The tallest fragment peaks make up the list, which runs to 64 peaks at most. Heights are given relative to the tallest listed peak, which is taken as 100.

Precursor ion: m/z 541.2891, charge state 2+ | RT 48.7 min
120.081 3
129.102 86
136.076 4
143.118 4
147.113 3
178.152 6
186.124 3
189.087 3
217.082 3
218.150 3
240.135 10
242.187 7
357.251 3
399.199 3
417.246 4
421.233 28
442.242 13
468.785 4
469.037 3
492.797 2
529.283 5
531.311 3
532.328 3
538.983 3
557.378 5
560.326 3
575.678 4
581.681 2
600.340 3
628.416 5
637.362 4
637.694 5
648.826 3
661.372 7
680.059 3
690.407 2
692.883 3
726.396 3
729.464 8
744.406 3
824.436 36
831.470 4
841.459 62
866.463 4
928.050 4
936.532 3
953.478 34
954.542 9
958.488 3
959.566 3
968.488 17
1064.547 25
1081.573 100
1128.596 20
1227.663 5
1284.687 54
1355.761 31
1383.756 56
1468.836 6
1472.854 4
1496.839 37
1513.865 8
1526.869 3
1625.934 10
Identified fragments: y4+ 532.33 | y5+ +E 661.37 | y6+ +Y 824.44 | y7+ +E 953.48 | b2-H2O+ 240.14 | p+ 1081.57 | immonium Y 136.08
Leading candidate: KEYEMLRI, 90%
Calculated monoisotopic mass: 1080.5638 Da | Mass error: -0.1 ppm | Cleavages seen: 4 of 7 | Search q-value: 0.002 | Neutral mass: 1080.564 Da | Residues the ladder does not order: M5-I8
Probable second peptide in the scan: KLPWSNPLK/2 at m/z 541.82, with y1+ 147.11 | b2+ 242.19 | y3+ 357.25 | b6+ 726.40 | y6+ 744.41 | y7+ 841.46 | b8+ 936.53 | y8+ 954.54

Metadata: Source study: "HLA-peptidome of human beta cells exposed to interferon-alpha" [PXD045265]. Biological source: Homo sapiens. Sample details: strain: ECN90 beta-cell line; material: pancreatic beta cells; treatment: interferon-alpha; fraction: odd HPLC fractions pool. The peptides were measured without protease digestion. The measurements were made on Q Exactive HF.